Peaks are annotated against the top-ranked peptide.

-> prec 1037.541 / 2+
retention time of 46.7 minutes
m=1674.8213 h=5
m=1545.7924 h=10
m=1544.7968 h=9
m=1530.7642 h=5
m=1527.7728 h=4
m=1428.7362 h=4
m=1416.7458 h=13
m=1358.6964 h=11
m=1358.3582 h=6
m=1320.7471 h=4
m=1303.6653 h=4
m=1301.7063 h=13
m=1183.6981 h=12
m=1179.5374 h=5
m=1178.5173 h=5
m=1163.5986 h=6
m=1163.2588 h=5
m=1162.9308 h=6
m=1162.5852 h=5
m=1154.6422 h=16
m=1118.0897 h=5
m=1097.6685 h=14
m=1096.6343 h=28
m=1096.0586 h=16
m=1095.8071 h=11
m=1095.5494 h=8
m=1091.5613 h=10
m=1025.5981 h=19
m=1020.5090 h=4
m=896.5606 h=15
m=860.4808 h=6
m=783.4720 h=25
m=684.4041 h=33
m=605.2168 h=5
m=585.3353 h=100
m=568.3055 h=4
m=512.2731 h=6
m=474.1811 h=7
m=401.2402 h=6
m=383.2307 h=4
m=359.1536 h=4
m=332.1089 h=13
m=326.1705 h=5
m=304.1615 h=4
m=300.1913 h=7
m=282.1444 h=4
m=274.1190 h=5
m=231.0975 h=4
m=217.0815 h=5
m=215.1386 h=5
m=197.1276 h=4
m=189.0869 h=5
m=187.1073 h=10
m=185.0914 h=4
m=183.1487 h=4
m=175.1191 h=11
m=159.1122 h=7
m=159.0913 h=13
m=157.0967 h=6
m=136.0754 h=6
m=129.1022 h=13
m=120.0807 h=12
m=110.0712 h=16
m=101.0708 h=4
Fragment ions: 175.12 = y(1) +R | 304.16 = y(2) +E | 585.34 = y(5) +PAL | 684.40 = y(6) +V | 783.47 = y(7) +V | 896.56 = y(8) +I | 1025.60 = y(9) +E | 1154.64 = y(10) +E | 1301.71 = y(11) +F | 1416.75 = y(12) +D | 1544.80 = y(13) +Q | 187.11 = b(2) +SV | 300.19 = b(3) +I | 401.24 = b(4) +T | 1178.52 = b(10) | 568.31 = y(5)-NH3 | 1527.77 = y(13)-NH3 | 383.23 = b(4)-H2O | 512.27 = b(5)-H2O | 159.11 = a(2) | 197.13 = int. VP | 215.14 = int. IT | 231.10 = int. TE | 359.15 = int. TEQ | 474.18 = int. TEQD | 101.07 = imm(Q) | 120.08 = imm(F) | 1545.79 = y(13) isotope
Possible sequences:
1. SVITEQDFEEIVVPALER | 99%
PTMs: none | Formula: C92H148N22O32 | Monoisotopic mass: 2073.0630 Da | Explained intensity: 56% | Bonds covered: 14 of 17 | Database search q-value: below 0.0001 | Protein: Prepilin-type N-terminal cleavage/methylation domain-containing protein (Amuc_0563, B2UPC3) | Protein positions: 181-198 | Taxon: Akkermansia muciniphila | Order not shown by the fragments: S1-V2, P14-L16

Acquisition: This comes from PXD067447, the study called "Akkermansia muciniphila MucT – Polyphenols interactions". The material is from Akkermansia muciniphila ATCC BAA-835. Sample conditions: strain: MucT (ATCC BAA-835); material: cells; medium: basal medium; treatment: vehicle control; time: 21 h. The proteins were cleaved with trypsin. Mass spectrometer: Orbitrap Exploris 480. Fragmentation method: HCD.